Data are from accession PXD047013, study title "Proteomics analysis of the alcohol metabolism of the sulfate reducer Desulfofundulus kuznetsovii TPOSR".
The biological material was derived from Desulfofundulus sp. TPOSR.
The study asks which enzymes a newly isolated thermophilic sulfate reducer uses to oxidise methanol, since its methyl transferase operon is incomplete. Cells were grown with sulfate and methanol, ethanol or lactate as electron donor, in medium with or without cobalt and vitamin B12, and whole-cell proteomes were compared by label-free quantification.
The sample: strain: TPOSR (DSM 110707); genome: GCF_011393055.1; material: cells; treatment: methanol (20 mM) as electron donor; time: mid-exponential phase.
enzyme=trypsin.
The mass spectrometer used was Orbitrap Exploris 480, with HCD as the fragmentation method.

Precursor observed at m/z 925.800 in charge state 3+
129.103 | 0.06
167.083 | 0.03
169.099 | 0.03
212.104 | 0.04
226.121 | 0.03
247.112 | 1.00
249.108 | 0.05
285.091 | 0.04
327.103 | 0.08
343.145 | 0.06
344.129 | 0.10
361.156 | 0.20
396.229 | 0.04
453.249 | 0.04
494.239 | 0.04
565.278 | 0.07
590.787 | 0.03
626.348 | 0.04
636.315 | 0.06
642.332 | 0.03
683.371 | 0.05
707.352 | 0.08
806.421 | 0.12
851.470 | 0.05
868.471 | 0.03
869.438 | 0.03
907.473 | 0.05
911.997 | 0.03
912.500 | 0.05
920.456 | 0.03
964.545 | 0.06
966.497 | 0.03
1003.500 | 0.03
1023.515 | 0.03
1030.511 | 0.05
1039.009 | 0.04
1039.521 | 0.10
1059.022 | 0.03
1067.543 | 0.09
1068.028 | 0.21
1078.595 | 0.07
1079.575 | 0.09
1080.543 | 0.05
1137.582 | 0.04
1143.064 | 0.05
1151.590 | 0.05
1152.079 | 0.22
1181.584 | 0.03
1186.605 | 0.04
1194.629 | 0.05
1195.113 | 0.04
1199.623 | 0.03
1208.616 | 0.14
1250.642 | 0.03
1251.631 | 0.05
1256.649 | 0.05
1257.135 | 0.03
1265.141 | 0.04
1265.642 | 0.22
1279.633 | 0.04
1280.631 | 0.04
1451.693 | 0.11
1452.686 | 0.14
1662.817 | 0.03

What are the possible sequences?
GTPTHAAAVTGDTVGDPLKDTAGPAINPM
Posterior probability: 0.99
Lower-ranked matches: none found

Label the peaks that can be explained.
247.112 -> y2+ +PM, 361.156 -> y3+ +N, 642.332 -> y6+ +PAI, 494.239 -> b5+, 565.278 -> b6+ +A, 636.315 -> b7+ +A, 707.352 -> b8+ +A, 806.421 -> b9+ +V, 907.473 -> b10+ +T, 590.787 -> b13++ +GDT, 1279.633 -> b14+ +V, 1451.693 -> b16+ +GD, 1003.500 -> b21++, 1039.009 -> b22++ +A, 1067.543 -> b23++ +G, 1265.141 -> b27++, 343.145 -> y3-H2O+, 344.129 -> y3-NH3+, 1251.631 -> y26-H2O++, 1030.511 -> b22-NH3++, 1059.022 -> b23-NH3++, 1143.064 -> b25-NH3++, 169.099 -> PA internal, 212.104 -> NP internal, 226.121 -> AGP internal, 396.229 -> PAIN internal, 1280.631 -> b14+ M+1, 1452.686 -> b16+ M+1

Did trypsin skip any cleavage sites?
No cut occurred after K19, so the count is 1.